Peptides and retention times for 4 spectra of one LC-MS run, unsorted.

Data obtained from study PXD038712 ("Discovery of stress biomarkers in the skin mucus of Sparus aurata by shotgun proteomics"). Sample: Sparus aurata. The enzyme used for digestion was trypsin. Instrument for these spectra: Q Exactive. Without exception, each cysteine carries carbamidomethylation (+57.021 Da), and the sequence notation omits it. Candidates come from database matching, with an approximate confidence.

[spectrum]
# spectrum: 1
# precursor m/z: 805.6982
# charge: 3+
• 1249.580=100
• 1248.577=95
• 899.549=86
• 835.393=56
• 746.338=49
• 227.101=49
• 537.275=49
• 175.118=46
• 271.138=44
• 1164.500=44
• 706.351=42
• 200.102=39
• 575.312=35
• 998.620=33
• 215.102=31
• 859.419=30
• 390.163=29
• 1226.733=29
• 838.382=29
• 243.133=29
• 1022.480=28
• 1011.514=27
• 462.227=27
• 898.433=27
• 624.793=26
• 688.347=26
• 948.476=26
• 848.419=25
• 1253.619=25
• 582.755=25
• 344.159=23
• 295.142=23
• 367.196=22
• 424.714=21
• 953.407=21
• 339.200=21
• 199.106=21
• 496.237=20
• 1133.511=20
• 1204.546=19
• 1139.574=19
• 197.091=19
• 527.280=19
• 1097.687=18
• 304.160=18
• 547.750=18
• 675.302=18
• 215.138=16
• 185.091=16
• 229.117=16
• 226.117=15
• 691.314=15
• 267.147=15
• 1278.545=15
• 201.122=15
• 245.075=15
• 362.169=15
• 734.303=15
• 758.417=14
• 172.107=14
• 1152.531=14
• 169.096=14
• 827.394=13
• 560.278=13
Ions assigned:
175.118,y1 +R
462.227,y4 +SEA
575.312,y5 +L
706.351,y6 +M
835.393,y7 +E
948.476,y8 +L
169.096,b2 +PA
537.275,b5 +RPD
848.419,b8 +PVD
424.714,b8^2
547.750,b10^2 +MD
734.303,b13^2 +EDE
First choice: PARPDPVDMDEDELEMLSEAR
Reliability: confident
RT (min): 122.7

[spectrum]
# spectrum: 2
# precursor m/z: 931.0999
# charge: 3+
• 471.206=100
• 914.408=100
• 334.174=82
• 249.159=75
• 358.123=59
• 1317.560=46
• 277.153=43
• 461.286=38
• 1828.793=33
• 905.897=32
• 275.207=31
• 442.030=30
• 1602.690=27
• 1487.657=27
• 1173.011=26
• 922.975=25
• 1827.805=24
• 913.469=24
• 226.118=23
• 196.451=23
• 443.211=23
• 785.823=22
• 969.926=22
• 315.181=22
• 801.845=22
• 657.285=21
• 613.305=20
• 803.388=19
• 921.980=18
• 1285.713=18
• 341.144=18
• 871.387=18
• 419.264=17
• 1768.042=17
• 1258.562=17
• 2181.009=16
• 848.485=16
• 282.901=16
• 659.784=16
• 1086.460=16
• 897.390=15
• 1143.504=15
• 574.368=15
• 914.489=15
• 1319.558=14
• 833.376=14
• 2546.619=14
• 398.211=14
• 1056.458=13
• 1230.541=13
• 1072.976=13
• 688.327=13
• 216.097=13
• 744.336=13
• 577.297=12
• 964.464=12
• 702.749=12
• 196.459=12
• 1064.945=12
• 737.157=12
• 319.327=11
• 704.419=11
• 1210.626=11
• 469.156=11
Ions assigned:
398.211,y3 +NKH
613.305,y5 +TN
871.387,y7 +EE
1056.458,y9 +GQ
1143.504,y10 +S
1230.541,y11 +S
1317.560,y12 +S
1487.657,y14 +GI
744.336,y14^2
1602.690,y15 +N[+0.9840]
801.845,y15^2
1827.805,y17 +PQ
914.408,y17^2
1173.011,y23^2
277.153,b2 +LY
334.174,b3 +G
964.464,b10
905.897,y17-NH3^2
969.926,y18-NH3^2
249.159,a2
216.097,internal-TN
226.118,internal-QP
341.144,internal-PQN[+0.9840]
1828.793,y17 isotope
First choice: LYGLGSGSTQPQN[+0.9840]GISSSGQEETNNKH
Reliability: confident
RT (min): 62.2

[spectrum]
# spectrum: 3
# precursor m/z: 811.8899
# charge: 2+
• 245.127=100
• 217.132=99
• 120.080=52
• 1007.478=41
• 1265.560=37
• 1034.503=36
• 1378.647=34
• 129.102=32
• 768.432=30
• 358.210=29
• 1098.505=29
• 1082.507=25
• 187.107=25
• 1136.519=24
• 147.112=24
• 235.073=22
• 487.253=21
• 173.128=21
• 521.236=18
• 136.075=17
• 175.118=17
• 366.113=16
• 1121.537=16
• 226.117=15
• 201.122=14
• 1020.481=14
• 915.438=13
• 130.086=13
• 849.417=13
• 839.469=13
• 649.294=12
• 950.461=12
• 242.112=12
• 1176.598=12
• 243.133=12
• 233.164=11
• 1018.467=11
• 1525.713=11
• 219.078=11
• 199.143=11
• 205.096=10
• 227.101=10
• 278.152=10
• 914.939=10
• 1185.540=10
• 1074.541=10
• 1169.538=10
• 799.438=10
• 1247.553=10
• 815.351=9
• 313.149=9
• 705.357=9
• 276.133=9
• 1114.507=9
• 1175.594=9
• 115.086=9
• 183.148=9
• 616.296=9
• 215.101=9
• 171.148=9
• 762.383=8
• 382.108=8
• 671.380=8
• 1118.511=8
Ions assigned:
147.112,y1 +K
278.152,y2 +M
521.236,y4 +NE
649.294,y5 +Q
762.383,y6 +L
849.417,y7 +S
950.461,y8 +T
1007.478,y9 +G
1136.519,y10 +E
1265.560,y11 +E
1378.647,y12 +L
1525.713,y13 +F
245.127,b2 +PF
358.210,b3 +L
487.253,b4 +E
616.296,b5 +E
129.102,y1-H2O
130.086,y1-NH3
1118.511,y10-H2O
1247.553,y11-H2O
217.132,a2
173.128,internal-SL-CO
201.122,internal-SL
243.133,internal-LE
120.080,imm. F
First choice: PFLEEGTSLQNEMK
Reliability: confident
RT (min): 93.6

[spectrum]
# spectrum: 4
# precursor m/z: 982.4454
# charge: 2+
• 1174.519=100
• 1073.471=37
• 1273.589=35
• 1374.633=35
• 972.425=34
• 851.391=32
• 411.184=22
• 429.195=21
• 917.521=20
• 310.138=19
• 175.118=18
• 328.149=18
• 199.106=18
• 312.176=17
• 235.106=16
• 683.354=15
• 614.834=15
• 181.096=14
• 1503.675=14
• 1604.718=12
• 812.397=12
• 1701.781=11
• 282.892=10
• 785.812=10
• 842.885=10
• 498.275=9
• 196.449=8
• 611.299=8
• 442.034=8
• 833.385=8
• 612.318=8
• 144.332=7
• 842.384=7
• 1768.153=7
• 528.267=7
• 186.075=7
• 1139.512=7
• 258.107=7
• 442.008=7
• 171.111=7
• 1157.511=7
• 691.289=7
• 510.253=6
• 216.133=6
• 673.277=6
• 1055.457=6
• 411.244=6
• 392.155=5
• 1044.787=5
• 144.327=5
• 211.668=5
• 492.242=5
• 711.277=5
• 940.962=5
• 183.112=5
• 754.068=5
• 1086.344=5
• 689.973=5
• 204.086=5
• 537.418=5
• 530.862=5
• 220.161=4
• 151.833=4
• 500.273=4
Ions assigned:
175.118,y1 +R
312.176,y2 +H
411.244,y3 +V
498.275,y4 +S
612.318,y5 +N
683.354,y6 +A
812.397,y7 +E
972.425,y8 +C
1073.471,y9 +T
1174.519,y10 +T
1273.589,y11 +V
1374.633,y12 +T
1503.675,y13 +E
1604.718,y14 +T
1701.781,y15 +P
851.391,y15^2
691.289,b6
1055.457,y9-H2O
842.384,y15-H2O^2
842.885,y15-NH3^2
673.277,b6-H2O
235.106,a2
171.111,internal-PT-CO
181.096,internal-PT-H2O
199.106,internal-PT
310.138,internal-PTE-H2O
328.149,internal-PTE
429.195,internal-PTET
528.267,internal-PTETV
First choice: DFPTETVTTCEANSVHR
Reliability: confident
RT (min): 60.2